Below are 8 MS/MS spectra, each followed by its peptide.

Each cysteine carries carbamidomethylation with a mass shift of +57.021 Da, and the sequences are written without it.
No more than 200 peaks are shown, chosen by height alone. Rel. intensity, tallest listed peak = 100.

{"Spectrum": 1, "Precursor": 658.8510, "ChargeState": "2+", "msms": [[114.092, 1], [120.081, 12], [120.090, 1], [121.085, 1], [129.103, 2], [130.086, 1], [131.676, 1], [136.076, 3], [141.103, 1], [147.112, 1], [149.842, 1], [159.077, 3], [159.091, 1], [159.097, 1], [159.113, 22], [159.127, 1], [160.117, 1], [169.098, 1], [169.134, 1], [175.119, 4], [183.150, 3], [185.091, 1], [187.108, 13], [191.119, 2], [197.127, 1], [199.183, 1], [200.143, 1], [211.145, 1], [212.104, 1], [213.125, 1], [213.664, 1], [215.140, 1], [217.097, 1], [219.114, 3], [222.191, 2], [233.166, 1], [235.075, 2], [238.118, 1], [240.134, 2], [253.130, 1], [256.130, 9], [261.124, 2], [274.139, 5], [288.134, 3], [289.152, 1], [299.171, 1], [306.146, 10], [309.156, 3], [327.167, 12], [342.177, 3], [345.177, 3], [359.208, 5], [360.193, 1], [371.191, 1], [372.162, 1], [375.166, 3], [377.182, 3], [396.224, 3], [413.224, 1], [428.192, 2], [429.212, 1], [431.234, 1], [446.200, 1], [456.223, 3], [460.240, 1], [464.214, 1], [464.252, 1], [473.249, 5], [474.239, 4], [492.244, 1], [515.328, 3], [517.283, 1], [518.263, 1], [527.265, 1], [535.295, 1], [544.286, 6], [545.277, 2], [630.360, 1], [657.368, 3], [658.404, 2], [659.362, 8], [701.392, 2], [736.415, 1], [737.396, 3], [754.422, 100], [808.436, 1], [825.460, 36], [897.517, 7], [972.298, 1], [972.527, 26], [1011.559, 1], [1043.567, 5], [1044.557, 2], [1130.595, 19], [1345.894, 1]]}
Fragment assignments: 175.119 [y1 +R]; 359.208 [y3 +PS]; 473.249 [y4 +N]; 544.286 [y5 +A]; 754.422 [y7 +PI]; 825.460 [y8 +A]; 972.527 [y9 +F]; 1043.567 [y10 +A]; 1130.595 [y11 +S]; 187.108 [b2 +SV]; 274.139 [b3 +S]; 345.177 [b4 +A]; 492.244 [b5 +F]; 342.177 [y3-NH3]; 456.223 [y4-NH3]; 527.265 [y5-NH3]; 736.415 [y7-H2O]; 737.396 [y7-NH3]; 808.436 [y8-NH3]; 169.098 [b2-H2O]; 256.130 [b3-H2O]; 327.167 [b4-H2O]; 474.239 [b5-H2O]; 545.277 [b6-H2O]; 159.113 [a2]; 464.252 [a5]; 159.077 [int(SA)]; 183.150 [int(PI-CO)]; 185.091 [int(PS)]; 191.119 [int(AF-CO)]; 211.145 [int(PI)]; 212.104 [int(NP)]; 219.114 [int(AF)]; 288.134 [int(SAF-H2O)]; 299.171 [int(IAN)]; 306.146 [int(SAF)]; 377.182 [int(SAFA)]; 396.224 [int(PIAN)]; 120.081 [Imm-F]; 121.085 [Imm-F 13C]; 160.117 [a2 13C]
Best candidate: SVSAFAPIANPSR
Probability: 0.99
Elemental formula: C58H93N17O18
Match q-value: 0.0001
Neutral mass: 1315.687 Da

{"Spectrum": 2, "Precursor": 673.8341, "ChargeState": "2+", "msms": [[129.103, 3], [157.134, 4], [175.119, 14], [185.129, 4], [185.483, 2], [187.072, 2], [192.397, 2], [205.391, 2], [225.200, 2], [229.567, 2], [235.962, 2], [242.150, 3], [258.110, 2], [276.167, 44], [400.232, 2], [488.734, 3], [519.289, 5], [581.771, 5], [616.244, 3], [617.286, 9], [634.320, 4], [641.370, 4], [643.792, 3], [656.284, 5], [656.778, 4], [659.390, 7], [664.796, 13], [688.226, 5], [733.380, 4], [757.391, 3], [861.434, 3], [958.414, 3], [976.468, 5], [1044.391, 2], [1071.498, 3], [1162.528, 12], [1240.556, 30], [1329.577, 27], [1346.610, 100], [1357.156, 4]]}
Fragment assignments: 175.119 [y1 +R]; 276.167 [y2 +T]; 519.289 [y4 +KD]; 634.320 [y5 +D]; 733.380 [y6 +V]; 861.434 [y7 +Q]; 976.468 [y8 +D]; 488.734 [y8++]; 1162.528 [y10 +GE]; 581.771 [y10++]; 617.286 [y11++ +A]; 185.129 [b2 +IA]; 242.150 [b3 +G]; 1071.498 [b10]; 157.134 [a2]; 258.110 [int(AGE)]
Best candidate: IAGEDQVDKDTR
Probability: 0.99
Elemental formula: C54H91N17O23
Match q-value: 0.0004
Source protein: 2,3-bisphosphoglycerate-independent phosphoglycerate mutase (BJF96_g4189, A0A2J8C680)
Location: 396-407
Neutral mass: 1345.654 Da

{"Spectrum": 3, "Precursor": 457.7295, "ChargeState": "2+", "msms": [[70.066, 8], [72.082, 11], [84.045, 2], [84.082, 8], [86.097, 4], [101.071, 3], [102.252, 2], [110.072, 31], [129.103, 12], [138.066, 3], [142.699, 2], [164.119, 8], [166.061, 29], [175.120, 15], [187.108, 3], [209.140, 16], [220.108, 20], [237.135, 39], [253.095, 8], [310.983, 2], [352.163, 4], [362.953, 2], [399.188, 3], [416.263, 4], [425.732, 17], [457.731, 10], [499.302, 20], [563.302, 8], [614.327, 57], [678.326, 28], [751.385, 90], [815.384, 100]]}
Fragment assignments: 175.120 [y1 +R]; 416.263 [y3 +IQ]; 563.302 [y4 +M[Oxidation]]; 678.326 [y5 +D]; 815.384 [y6 +H]; 237.135 [b2 +VH]; 352.163 [b3 +D]; 499.302 [y4-CH4SO]; 614.327 [y5-CH4SO]; 751.385 [y6-CH4SO]; 399.188 [y6-H2O++]; 209.140 [a2]; 425.732 [precursor-CH4SO++]; 457.731 [precursor++]; 253.095 [int(HD)]; 72.082 [Imm-V]; 84.045 [Imm-Q-NH3]; 86.097 [Imm-L/I]; 101.071 [Imm-Q]; 110.072 [Imm-H]
Best candidate: VHDM[Oxidation]IQR
Probability: 0.99
Elemental formula: C37H63N13O12S
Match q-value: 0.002
Source protein: ATP-dependent RNA helicase eIF4A (BJF96_g2161, A0A2J8CBQ1)
Location: 153-159
Neutral mass: 913.444 Da

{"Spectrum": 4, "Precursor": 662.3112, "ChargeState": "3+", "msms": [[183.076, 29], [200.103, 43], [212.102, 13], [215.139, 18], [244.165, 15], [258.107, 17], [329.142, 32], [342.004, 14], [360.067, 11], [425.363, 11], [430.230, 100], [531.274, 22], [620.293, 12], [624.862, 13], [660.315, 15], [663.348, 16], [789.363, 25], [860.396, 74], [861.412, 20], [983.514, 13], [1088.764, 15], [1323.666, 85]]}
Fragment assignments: 430.230 [y4]; 531.274 [y5 +T]; 660.315 [y6 +E]; 789.363 [y7 +E]; 860.396 [y8 +A]; 329.142 [b3 +[Acetyl]-SAQ]; 183.076 [b2-H2O]; 200.103 [int(AQ)]; 258.107 [int(QE)]
Best candidate: [Acetyl]-SAQEPTNNQLAEETPADK
Probability: 0.90
Elemental formula: C81H129N23O35
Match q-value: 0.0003
Source protein: Histone chaperone domain-containing protein (BJF96_g894, A0A2J8D1D5)
Location: 2-19
Neutral mass: 1983.912 Da

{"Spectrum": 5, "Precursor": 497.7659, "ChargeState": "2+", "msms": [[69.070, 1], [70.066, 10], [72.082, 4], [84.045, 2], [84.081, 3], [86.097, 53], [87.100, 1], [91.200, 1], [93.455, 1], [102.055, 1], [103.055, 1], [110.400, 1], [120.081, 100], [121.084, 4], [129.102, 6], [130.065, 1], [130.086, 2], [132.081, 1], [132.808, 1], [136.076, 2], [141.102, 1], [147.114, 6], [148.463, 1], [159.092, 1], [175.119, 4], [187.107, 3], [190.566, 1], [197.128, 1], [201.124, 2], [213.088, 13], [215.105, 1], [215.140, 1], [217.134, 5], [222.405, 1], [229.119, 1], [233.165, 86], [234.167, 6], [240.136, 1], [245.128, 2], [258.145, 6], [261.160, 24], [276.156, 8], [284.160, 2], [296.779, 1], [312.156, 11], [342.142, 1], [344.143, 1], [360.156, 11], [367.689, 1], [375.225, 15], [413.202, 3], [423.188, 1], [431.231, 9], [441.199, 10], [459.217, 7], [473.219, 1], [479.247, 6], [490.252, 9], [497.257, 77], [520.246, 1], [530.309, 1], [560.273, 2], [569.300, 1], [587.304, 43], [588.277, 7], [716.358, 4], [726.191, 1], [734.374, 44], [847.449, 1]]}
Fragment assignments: 147.114 [y1 +K]; 276.156 [y2 +E]; 375.225 [y3 +V]; 490.252 [y4 +D]; 587.304 [y5 +P]; 734.374 [y6 +F]; 367.689 [y6++]; 261.160 [b2 +FI]; 129.102 [y1-H2O]; 130.086 [y1-NH3]; 258.145 [y2-H2O]; 716.358 [y6-H2O]; 233.165 [a2]; 187.107 [int(DV-CO)]; 201.124 [int(VE-CO)]; 213.088 [int(PD)]; 215.105 [int(DV)]; 217.134 [int(FP-CO)]; 229.119 [int(VE)]; 245.128 [int(FP)]; 312.156 [int(PDV)]; 360.156 [int(FPD)]; 441.199 [int(PDVE)]; 70.066 [Imm-P]; 72.082 [Imm-V]; 84.045 [Imm-E-H2O]; 84.081 [Imm-K-NH3]; 86.097 [Imm-L/I]; 102.055 [Imm-E]; 120.081 [Imm-F]; 87.100 [Imm-L/I 13C]; 121.084 [Imm-F 13C]; 234.167 [a2 13C]
Best candidate: FIFPDVEK
Probability: 0.99
Elemental formula: C49H71N9O13
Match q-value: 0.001
Source protein: ABC transporter domain-containing protein (BJF96_g3007, A0A2J8C9X3)
Location: 516-523
Neutral mass: 993.517 Da

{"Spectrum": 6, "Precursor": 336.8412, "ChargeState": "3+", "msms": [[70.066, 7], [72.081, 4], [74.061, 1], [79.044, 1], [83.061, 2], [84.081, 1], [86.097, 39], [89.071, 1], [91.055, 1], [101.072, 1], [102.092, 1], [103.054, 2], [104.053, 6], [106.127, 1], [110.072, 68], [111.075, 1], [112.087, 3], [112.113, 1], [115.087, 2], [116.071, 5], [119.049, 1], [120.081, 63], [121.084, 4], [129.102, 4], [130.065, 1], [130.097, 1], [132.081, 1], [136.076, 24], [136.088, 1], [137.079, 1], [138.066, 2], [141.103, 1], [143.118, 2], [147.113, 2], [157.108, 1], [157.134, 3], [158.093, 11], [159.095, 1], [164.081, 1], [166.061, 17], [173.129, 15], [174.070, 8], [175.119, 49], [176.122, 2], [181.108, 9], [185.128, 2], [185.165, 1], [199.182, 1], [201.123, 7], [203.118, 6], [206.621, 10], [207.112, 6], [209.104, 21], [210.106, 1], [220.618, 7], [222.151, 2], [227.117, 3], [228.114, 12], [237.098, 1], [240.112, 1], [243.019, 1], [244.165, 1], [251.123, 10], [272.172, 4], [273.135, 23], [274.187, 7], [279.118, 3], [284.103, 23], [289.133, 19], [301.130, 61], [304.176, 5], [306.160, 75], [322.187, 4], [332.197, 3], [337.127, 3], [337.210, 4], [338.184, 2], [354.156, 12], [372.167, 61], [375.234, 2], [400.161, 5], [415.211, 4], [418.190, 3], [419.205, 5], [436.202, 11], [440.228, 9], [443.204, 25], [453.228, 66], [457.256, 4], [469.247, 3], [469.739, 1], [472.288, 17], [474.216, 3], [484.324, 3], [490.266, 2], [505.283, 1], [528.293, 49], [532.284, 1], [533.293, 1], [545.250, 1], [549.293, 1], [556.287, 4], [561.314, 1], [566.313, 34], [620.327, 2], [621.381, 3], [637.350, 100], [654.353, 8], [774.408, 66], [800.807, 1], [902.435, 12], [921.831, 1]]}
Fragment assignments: 175.119 [y1 +R]; 306.160 [y2 +M]; 453.228 [y3 +F]; 227.117 [y3++]; 566.313 [y4 +L]; 637.350 [y5 +A]; 774.408 [y6 +H]; 372.167 [b3 +AYH]; 443.204 [b4 +A]; 556.287 [b5 +L]; 157.108 [y1-H2O]; 158.093 [y1-NH3]; 289.133 [y2-NH3]; 436.202 [y3-NH3]; 620.327 [y5-NH3]; 354.156 [b3-H2O]; 207.112 [a2]; 415.211 [a4]; 528.293 [a5]; 157.134 [int(AL-CO)]; 181.108 [int(HA-CO)]; 185.128 [int(AL)]; 209.104 [int(HA)]; 251.123 [int(FM-CO)]; 273.135 [int(YH-CO)]; 279.118 [int(FM)]; 301.130 [int(YH)]; 322.187 [int(HAL)]; 332.197 [int(ALF)]; 86.097 [Imm-L/I]; 104.053 [Imm-M]; 110.072 [Imm-H]; 112.087 [Imm-R-NH3]; 120.081 [Imm-F]; 136.076 [Imm-Y]; 111.075 [Imm-H 13C]; 121.084 [Imm-F 13C]; 137.079 [Imm-Y 13C]; 159.095 [y1-NH3 13C]; 176.122 [y1 13C]; 210.106 [int(HA) 13C]
Best candidate: AYHALFMR
Probability: 0.99
Elemental formula: C47H69N13O10S
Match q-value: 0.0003
Neutral mass: 1007.502 Da

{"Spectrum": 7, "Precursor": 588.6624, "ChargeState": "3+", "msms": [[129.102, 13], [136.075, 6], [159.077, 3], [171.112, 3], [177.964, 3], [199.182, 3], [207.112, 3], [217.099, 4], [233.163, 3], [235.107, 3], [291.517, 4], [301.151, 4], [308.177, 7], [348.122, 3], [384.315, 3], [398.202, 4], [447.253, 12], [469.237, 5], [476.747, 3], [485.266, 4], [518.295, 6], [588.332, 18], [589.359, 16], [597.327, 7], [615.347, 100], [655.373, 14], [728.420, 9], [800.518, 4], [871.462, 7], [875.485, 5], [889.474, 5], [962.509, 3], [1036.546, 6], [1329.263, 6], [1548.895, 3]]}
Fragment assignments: 447.253 [y4]; 518.295 [y5 +A]; 615.347 [y6 +P]; 308.177 [y6++]; 728.420 [y7 +L]; 875.485 [y8 +F]; 962.509 [y9 +S]; 171.112 [b2 +GL]; 655.373 [b7]; 889.474 [b9 +FS]; 1036.546 [b10 +F]; 129.102 [y1-H2O]; 597.327 [y6-H2O]; 871.462 [b9-H2O]; 207.112 [int(FS-CO)]; 235.107 [int(FS)]; 301.151 [int(ATQ)]; 398.202 [int(PATQ)]; 469.237 [int(PATQA)]
Best candidate: GLKAEGVFSFLPATQAK
Probability: 0.90
Elemental formula: C82H130N20O23
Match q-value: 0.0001
Source protein: Mitochondrial outer membrane protein porin (BJF96_g2586, A0A2J8DCR5)
Location: 93-109
Neutral mass: 1762.965 Da

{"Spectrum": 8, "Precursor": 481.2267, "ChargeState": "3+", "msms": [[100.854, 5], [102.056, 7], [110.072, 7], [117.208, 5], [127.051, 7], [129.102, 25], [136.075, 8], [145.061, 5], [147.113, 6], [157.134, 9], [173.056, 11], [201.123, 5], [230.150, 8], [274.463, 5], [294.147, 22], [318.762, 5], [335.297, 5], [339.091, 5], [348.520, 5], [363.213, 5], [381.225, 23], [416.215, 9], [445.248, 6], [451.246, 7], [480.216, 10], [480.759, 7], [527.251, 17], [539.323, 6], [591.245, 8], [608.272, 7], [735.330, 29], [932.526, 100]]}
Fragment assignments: 147.113 [y1 +K]; 294.147 [y2 +M[Oxidation]]; 608.272 [y5 +QAD]; 735.330 [b6]; 129.102 [y1-H2O]; 230.150 [y2-CH4SO]; 416.215 [y4-CH4SO]; 591.245 [y5-NH3]; 102.056 [Imm-E]
Best candidate: KFQDSEVQADM[Oxidation]K
Probability: 0.90
Elemental formula: C60H96N16O23S
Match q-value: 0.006
Source protein: Hsp70-like protein (BJF96_g302, A0A2J8E5I6)
Location: 78-89
Neutral mass: 1440.658 Da

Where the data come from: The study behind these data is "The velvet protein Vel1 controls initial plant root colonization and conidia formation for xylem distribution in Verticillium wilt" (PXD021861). Taxonomy: Verticillium dahliae JR2. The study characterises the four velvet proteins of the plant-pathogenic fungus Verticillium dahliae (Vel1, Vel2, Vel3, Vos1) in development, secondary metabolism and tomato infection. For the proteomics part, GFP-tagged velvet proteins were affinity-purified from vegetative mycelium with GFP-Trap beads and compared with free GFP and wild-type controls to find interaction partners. Peptides were generated by digestion with trypsin. Analysis was carried out on Q Exactive HF. Charge deconvolution was applied to those fragments whose charge was readable.